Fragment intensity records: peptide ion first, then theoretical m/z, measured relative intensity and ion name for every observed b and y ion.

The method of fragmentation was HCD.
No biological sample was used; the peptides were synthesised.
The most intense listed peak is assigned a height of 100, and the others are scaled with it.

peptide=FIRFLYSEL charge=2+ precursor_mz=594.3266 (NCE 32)
132.102(68) = y1;
261.145(5) = y2;
261.160(5) = b2;
339.210(3) = b5^2+;
348.177(10) = y3;
417.261(24) = b3;
511.240(3) = y4;
564.329(18) = b4;
677.413(79) = b5;
840.477(95) = b6;
927.509(100) = b7;
1040.578(3) = y8;
1056.551(96) = b8

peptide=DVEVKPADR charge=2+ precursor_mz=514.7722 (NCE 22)
175.119(37) = y1;
215.103(41) = b2;
293.669(4) = y5^2+;
343.203(29) = y6^2+;
344.145(85) = b3;
407.725(93) = y7^2+;
443.214(48) = b4;
457.259(77) = y8^2+;
458.236(100) = y4;
571.309(4) = b5;
586.331(70) = y5;
685.399(44) = y6;
814.442(26) = y7;
854.425(26) = b8

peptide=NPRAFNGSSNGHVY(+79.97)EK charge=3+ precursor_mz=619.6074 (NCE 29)
147.113(7) = y1;
276.155(2) = y2;
350.680(2) = b6^2+;
368.204(2) = b3;
378.160(11) = y5^2+;
379.191(3) = b7^2+;
406.671(9) = y6^2+;
422.707(1) = b8^2+;
439.241(1) = b4;
463.692(6) = y7^2+;
507.208(10) = y8^2+;
519.185(16) = y3;
523.244(1) = b10^2+;
550.724(3) = y9^2+;
551.755(3) = b11^2+;
579.235(5) = y10^2+;
586.310(5) = b5;
618.253(19) = y4;
620.284(100) = b12^2+;
636.256(2) = y11^2+;
669.819(7) = b13^2+;
700.353(4) = b6;
745.309(1) = y13^2+;
755.312(7) = y5;
757.374(7) = b7;
791.333(7) = b14^2+;
812.334(9) = y6;
844.406(8) = b8;
855.855(14) = b15^2+;
871.886(1) = y15^2+;
926.377(6) = y7;
931.438(5) = b9;
1013.409(5) = y8;
1045.481(4) = b10;
1100.441(1) = y9;
1102.502(7) = b11;
1157.462(1) = y10

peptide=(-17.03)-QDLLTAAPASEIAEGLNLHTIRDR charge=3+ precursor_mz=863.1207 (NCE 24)
175.119(2) = y1;
340.150(5) = b3;
453.234(11) = b4;
554.282(16) = b5;
625.319(8) = b6;
696.356(7) = b7;
818.942(1) = y14^2+;
862.458(12) = y15^2+;
897.977(2) = y16^2+;
946.503(100) = y17^2+;
982.021(45) = y18^2+;
1017.540(47) = y19^2+;
1068.064(41) = y20^2+

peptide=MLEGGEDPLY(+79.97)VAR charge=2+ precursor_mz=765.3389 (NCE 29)
175.119(15) = y1;
245.132(42) = b2;
246.156(5) = y2;
345.224(13) = y3;
374.174(17) = b3;
399.699(13) = y6^2+;
457.213(4) = y7^2+;
588.254(15) = y4;
643.277(7) = y11^2+;
699.819(5) = y12^2+;
701.338(11) = y5;
732.287(8) = b7;
798.391(100) = y6;
913.418(41) = y7;
1042.460(7) = y8;
1099.482(21) = y9;
1156.503(64) = y10;
1285.546(22) = y11;
1398.630(4) = y12

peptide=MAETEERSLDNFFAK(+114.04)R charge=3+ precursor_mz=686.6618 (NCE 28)
175.119(6) = y1;
203.085(34) = b2;
318.185(4) = y4^2+;
332.127(12) = b3;
391.719(2) = y5^2+;
417.257(5) = y2;
433.175(3) = b4;
467.700(1) = b8^2+;
488.294(21) = y3;
506.254(1) = y7^2+;
581.756(4) = b10^2+;
635.362(39) = y4;
638.777(6) = b11^2+;
684.363(6) = y10^2+;
712.312(5) = b12^2+;
748.884(17) = y11^2+;
782.431(9) = y5;
813.405(21) = y12^2+;
863.929(64) = y13^2+;
896.474(17) = y6;
928.450(100) = y14^2+;
934.393(2) = b8;
942.433(2) = b15^2+;
963.969(87) = y15^2+;
1011.501(7) = y7;
1047.478(3) = b9;
1162.505(6) = b10;
1276.547(6) = b11;
1423.616(3) = b12